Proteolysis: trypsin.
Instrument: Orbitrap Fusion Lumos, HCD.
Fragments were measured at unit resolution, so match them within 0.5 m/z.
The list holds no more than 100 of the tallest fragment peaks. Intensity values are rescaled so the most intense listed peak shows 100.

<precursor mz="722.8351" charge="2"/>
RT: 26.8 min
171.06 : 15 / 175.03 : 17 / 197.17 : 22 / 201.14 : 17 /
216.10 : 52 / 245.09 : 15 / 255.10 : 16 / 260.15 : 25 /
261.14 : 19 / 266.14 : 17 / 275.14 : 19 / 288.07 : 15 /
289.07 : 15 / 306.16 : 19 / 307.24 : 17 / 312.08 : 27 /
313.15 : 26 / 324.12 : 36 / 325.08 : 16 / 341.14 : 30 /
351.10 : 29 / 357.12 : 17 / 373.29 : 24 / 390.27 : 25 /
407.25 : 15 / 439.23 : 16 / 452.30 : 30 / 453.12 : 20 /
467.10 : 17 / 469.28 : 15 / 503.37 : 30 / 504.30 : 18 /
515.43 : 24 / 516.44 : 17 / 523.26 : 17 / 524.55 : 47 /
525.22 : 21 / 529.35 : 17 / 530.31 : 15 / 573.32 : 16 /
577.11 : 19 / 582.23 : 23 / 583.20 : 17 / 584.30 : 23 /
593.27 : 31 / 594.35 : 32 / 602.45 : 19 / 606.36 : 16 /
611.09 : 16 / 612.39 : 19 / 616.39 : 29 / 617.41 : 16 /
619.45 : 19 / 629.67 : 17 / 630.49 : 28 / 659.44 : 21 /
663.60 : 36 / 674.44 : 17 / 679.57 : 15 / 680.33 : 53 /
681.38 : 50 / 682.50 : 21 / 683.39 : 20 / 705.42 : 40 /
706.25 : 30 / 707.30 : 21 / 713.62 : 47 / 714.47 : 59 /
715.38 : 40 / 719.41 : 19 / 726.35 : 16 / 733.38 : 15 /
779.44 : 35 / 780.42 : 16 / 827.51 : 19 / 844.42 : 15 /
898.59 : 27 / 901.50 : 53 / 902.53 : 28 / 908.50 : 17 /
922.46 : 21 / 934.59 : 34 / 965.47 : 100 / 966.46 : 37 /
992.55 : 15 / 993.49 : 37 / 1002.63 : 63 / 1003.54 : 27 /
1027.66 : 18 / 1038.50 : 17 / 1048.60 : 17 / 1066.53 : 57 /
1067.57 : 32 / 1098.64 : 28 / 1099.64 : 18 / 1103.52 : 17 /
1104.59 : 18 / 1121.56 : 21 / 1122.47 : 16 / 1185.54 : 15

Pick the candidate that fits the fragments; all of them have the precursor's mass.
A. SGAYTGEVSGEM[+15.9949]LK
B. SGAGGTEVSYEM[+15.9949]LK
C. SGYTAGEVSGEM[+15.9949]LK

A, namely SGAYTGEVSGEM[+15.9949]LK. Matching the b and y ions to the spectrum gives 13 for A, 7 for B and 11 for C.

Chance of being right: 99%
Ion assignments: 216.10: b3, 260.15: y2, 390.27: y7^2+ or y3-17, 407.25: y3, 452.30: a5, 593.27: y5, 679.57: y13^2+, 680.33: y6, 713.62: prec-18^2+, 779.44: y7, 780.42: y7 M+1, 908.50: y8, 965.47: y9, 966.46: y9 M+1, 1038.50: b11, 1066.53: y10, 1067.57: y10 M+1, 1185.54: b12